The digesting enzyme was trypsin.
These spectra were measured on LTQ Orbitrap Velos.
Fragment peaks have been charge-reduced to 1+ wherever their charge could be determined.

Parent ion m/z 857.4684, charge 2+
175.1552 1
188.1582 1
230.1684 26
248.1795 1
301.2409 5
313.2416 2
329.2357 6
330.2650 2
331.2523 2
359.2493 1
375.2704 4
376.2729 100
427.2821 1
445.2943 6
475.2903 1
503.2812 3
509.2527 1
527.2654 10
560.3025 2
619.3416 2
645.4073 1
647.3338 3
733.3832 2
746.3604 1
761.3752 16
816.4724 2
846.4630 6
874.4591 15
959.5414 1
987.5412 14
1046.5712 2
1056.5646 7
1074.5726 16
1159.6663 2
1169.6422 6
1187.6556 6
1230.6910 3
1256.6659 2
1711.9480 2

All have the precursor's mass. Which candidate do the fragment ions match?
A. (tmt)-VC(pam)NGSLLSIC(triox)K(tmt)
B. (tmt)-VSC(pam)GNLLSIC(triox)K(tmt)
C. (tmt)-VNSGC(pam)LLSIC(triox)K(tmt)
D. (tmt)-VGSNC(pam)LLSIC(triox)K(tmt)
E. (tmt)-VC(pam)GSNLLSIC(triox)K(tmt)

Selected: E, (tmt)-VC(pam)GSNLLSIC(triox)K(tmt). How many b and y ions does each candidate match? 9 for A, 9 for B, 8 for C, 8 for D and 11 for E.

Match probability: 0.90
Peak annotations: 376.2729 is y1, 527.2654 is y2, 329.2357 is b1, 503.2812 is b2, 560.3025 is b3, 647.3338 is b4, 761.3752 is b5, 874.4591 is b6, 987.5412 is b7, 1074.5726 is b8, 1187.6556 is b9, 359.2493 is y1-NH3, 509.2527 is y2-H2O, 1056.5646 is b8-H2O, 1169.6422 is b9-H2O, 301.2409 is a1, 475.2903 is a2, 619.3416 is a4, 733.3832 is a5, 846.4630 is a6, 959.5414 is a7, 1046.5712 is a8, 1159.6663 is a9, 230.1684 is tag ion